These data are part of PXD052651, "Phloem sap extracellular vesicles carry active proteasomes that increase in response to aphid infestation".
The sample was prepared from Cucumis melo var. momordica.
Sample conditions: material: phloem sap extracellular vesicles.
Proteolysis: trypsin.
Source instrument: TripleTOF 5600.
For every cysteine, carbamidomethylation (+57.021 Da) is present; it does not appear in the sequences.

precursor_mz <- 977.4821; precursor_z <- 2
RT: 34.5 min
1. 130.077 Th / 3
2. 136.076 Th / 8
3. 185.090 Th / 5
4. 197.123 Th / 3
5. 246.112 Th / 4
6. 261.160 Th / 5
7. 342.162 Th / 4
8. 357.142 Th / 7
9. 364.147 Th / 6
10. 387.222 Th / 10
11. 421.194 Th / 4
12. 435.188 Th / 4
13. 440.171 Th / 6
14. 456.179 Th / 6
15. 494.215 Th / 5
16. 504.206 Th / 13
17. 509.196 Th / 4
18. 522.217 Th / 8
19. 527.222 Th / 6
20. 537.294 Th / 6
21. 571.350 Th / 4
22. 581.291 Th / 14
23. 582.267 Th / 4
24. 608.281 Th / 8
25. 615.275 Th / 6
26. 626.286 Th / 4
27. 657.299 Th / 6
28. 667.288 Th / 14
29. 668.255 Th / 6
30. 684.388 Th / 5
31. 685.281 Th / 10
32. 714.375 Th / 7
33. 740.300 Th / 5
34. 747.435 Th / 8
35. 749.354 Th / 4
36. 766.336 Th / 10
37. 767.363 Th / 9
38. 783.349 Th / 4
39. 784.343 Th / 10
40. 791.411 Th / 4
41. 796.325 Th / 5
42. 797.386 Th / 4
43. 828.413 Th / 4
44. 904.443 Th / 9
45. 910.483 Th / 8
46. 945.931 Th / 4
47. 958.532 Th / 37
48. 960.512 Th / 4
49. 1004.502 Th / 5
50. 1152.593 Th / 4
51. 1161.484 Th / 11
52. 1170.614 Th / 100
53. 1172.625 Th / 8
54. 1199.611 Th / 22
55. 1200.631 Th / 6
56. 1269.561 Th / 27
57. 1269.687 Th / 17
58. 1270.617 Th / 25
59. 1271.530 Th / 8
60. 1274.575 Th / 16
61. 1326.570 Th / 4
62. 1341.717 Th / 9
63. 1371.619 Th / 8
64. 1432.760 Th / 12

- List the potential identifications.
  SASEFYVPDPNPIYINK
Reliability: 99%

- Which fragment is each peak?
    1170.61 y_10
  958.53 y_8
  1269.69 y_11
  504.21 b_5-H2O
  1432.76 y_12
  685.28 b_6
  766.34 b_7-H2O
  784.34 b_7
  522.22 b_5
  747.44 y_6
  136.08 immonium Y
  357.14 b_4-H2O
  364.15 internal SEF
  537.29 y_4
  261.16 y_2
  246.11 b_3
  435.19 internal ASEF
  1152.59 y_10-H2O

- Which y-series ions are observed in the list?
  y2, y4, y6, y8, y10, y11 and y12.

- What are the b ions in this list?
  b3, b5, b6 and b7.

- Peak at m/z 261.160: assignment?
  The peak at m/z 261.160 is y_2: the last 2 residues (NK), charge 1+.